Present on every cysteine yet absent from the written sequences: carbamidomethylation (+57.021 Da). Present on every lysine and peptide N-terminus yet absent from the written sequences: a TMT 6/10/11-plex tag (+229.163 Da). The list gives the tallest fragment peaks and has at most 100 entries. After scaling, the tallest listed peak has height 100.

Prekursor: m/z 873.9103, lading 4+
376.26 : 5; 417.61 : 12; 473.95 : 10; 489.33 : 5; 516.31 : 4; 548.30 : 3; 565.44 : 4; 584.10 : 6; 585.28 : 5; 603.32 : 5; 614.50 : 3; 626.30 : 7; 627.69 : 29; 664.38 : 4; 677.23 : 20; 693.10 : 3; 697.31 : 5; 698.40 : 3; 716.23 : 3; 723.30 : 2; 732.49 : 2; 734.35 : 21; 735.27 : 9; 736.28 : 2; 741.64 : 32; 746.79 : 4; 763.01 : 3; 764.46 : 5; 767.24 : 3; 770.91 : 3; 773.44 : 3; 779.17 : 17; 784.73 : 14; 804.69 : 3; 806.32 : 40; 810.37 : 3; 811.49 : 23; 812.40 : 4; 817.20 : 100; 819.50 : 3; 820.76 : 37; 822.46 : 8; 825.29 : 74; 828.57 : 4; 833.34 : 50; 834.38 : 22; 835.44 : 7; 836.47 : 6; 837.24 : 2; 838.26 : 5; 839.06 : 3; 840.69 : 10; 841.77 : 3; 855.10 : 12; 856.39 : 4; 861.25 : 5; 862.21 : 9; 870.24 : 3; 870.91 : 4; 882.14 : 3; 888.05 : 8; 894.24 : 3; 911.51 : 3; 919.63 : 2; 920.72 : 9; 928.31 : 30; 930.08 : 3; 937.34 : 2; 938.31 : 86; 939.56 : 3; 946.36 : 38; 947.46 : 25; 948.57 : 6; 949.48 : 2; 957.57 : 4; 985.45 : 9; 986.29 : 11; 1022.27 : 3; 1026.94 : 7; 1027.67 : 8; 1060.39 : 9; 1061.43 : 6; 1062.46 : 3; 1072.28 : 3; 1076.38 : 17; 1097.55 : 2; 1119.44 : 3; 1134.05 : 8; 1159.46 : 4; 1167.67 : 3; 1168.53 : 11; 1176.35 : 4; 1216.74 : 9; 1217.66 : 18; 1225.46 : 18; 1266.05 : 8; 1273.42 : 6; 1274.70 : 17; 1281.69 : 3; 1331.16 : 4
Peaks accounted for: 376.26: y1, 489.33: y2, 626.30: y3, 697.31: y4, 810.37: y5, 911.51: y6, 741.64: y12++, 806.32: y13++, 985.45: y16++, 1076.38: y17++, 920.72: y22+++, 516.31: b3, 603.32: b4, 734.35: b5, 833.34: b6, 946.36: b7, 1060.39: b8, 817.20: y20-H3PO4+++, 928.31: y15++ or b7-H2O, 735.27: b5 isotope, 834.38: b6 isotope, 947.46: b7 isotope, 1061.43: b8 isotope
Suggested sequence: SQASMVINS(ph)DT(ph)DDEEEVSAALTLAHLK
Reliability: 0.98
Mass error: -1.9 ppm | Explained intensity: 40% | Bonds covered: 16 of 26 | Protein match: Mediator of DNA damage checkpoint protein 1 (MDC1, Q14676) | Location: 394-420 | Residues whose order the peaks leave open: S1-A3, S9-D10, D12-E14, E16-L21

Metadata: The analysed material came from Homo sapiens. The sample: strain: HEK293T; material: cells; extract: phosphopeptide enrichment (Fe-NTA); fraction: 6. Proteins were subjected to digestion with trypsin. Acquisition details: instrument Orbitrap Fusion Lumos, fragmentation CID. Low-resolution MS/MS; allow 0.5 m/z on fragment masses.